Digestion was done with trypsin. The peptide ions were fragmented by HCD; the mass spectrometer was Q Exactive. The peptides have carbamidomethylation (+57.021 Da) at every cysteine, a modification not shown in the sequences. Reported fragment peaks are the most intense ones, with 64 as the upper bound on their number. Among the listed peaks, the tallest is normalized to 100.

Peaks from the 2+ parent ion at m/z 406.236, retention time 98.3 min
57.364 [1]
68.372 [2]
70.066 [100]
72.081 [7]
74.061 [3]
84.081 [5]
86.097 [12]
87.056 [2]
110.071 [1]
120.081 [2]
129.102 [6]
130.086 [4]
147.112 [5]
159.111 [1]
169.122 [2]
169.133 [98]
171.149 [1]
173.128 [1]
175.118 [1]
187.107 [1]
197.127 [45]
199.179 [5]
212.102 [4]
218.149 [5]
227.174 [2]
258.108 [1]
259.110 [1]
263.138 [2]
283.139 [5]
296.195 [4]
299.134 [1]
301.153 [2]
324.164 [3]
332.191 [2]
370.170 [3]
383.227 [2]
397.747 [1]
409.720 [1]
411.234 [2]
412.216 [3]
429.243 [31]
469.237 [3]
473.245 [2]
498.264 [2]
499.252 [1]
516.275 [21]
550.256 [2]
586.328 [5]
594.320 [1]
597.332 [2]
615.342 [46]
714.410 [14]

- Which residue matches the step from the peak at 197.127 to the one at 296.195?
  The match is valine (V): gap 99.068, residue mass 99.068.

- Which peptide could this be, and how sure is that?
  PVVSPNAK
Match probability: 0.99

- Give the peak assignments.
  147.112	y1
218.149	y2
332.191	y3
429.243	y4
516.275	y5
615.342	y6
714.410	y7
197.127	b2
296.195	b3
383.227	b4
594.320	b6
129.102	y1-H2O
130.086	y1-NH3
411.234	y4-H2O
412.216	y4-NH3
498.264	y5-H2O
499.252	y5-NH3
597.332	y6-H2O
169.133	a2
159.111	internal VS-CO
187.107	internal VS
212.102	internal PN
283.139	internal PNA
299.134	internal SPN
370.170	internal SPNA
70.066	imm P
72.081	imm V
84.081	imm K-NH3
87.056	imm N

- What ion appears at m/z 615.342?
  That's y6 at m/z 615.342, in other words the last 6 residues (VSPNAK), charge 1+.

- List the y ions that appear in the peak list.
  y1, y2, y3, y4, y5, y6 and y7.

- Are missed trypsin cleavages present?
  Missed sites: 0.

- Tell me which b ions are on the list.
  b2, b3, b4 and b6.